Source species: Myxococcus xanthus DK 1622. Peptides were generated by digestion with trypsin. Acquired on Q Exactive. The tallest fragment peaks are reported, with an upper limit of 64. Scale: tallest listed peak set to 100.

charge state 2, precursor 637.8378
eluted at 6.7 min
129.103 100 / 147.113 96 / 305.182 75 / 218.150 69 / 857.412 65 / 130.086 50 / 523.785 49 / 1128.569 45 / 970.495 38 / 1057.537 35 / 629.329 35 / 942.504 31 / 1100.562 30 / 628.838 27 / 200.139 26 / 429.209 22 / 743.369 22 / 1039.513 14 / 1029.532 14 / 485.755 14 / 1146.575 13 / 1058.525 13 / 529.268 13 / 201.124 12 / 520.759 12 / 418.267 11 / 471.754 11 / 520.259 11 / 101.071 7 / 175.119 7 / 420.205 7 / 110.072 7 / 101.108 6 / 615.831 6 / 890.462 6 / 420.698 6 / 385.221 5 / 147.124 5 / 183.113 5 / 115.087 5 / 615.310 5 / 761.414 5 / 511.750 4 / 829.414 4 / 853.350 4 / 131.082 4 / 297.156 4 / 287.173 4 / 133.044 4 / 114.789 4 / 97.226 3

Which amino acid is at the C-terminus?
Lysine, i.e. K.

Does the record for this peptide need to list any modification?
Nope.

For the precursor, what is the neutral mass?
The value is 1273.661 Da, the product of (m/z − 1.00728) and 2.

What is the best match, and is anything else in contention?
{"LDRETQNLSAK": "near certain"}

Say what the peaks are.
101.07 -> imm Q; 101.11 -> imm K; 129.10 -> y1-H2O; 130.09 -> y1-NH3; 147.11 -> y1; 200.14 -> y2-H2O; 201.12 -> a2; 218.15 -> y2; 287.17 -> y3-H2O; 305.18 -> y3; 385.22 -> b3; 418.27 -> y4; 420.21 -> b7-H2O^2+; 420.70 -> b7-NH3^2+; 429.21 -> b7^2+; 485.76 -> b8^2+; 520.26 -> b9-H2O^2+; 520.76 -> b9-NH3^2+; 523.79 -> y9^2+; 529.27 -> b9^2+; 615.31 -> b5; 628.84 -> p-H2O^2+; 629.33 -> p-NH3^2+; 743.37 -> b6; 761.41 -> y7; 829.41 -> a7; 857.41 -> b7; 890.46 -> y8; 942.50 -> a8; 970.50 -> b8; 1029.53 -> y9-NH3; 1039.51 -> b9-H2O; 1057.54 -> b9; 1128.57 -> b10

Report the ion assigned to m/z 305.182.
m/z 305.182 represents y3, namely the last 3 residues (SAK), charge 1+.